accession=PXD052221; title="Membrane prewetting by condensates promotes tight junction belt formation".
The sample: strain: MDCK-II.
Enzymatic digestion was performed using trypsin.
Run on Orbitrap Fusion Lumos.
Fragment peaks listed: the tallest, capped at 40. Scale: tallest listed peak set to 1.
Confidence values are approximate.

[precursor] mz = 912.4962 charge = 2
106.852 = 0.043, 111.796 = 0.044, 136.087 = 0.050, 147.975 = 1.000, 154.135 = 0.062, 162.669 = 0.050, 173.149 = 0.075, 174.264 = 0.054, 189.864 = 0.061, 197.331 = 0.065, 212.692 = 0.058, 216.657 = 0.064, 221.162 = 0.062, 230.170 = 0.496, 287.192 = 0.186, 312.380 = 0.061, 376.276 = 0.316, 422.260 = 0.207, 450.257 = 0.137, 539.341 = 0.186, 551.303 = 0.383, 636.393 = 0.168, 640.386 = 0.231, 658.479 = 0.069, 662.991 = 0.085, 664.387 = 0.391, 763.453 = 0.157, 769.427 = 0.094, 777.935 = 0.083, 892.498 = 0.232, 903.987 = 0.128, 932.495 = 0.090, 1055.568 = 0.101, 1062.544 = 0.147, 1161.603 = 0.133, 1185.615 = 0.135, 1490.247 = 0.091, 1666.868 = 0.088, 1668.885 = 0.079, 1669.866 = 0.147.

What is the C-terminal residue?
The residue is lysine (K).

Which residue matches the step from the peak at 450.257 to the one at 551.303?
Observed difference: 101.046. Matching residue: threonine (T). Residue mass: 101.048.

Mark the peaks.
376.276 is y1 +K(tmt); 539.341 is y2 +Y; 640.386 is y3 +T; 769.427 is y4 +E; 932.495 is y5 +Y; 287.192 is b1 +(tmt)-G; 450.257 is b2 +Y; 551.303 is b3 +T; 664.387 is b4 +L; 763.453 is b5 +V; 892.498 is b6 +E; 1055.568 is b7 +Y; 422.260 is a2; 636.393 is a4; 903.987 is prec-NH3²⁺; 230.170 is cleaved tag

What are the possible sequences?
(tmt)-GYTLVEYETYK(tmt)
Chance of being right: 99%
Could also be: -

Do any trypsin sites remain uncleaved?
No missed cleavages.